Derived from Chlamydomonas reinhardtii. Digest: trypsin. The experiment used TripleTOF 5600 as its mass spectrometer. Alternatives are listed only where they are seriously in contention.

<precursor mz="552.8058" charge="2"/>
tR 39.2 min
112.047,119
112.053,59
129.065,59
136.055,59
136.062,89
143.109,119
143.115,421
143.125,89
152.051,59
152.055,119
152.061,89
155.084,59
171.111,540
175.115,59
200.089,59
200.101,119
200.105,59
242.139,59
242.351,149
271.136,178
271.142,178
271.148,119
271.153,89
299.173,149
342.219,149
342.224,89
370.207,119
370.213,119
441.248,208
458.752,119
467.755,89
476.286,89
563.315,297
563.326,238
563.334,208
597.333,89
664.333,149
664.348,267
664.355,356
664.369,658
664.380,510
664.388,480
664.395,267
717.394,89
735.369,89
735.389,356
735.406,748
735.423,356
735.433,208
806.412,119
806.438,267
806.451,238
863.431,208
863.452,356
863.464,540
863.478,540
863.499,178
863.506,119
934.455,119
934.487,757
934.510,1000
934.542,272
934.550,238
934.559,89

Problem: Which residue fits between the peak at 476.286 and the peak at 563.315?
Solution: Peak-to-peak difference 87.029; matches serine (S), residue mass 87.032.

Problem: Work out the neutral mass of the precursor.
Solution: By the relation M = (m/z − 1.00728) × 2, M is 1103.597 Da.

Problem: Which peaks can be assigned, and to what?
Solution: 171.111 is b2 | 200.105 is AGA internal | 271.142 is AGAA internal | 299.173 is b4 | 370.207 is b5 | 441.248 is b6 | 458.752 is y10-H2O 2+ | 467.755 is y10 2+ | 476.286 is y4 | 563.315 is y5 | 664.369 is y6 | 717.394 is y7-H2O | 735.406 is y7 | 806.438 is y8 | 863.452 is y9 | 934.487 is y10

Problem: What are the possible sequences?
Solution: AVAGAATSSTIR (prob. 99%)

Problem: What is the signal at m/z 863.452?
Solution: Ion y9 is the peak at m/z 863.452: the last 9 residues (GAATSSTIR), charge 1+.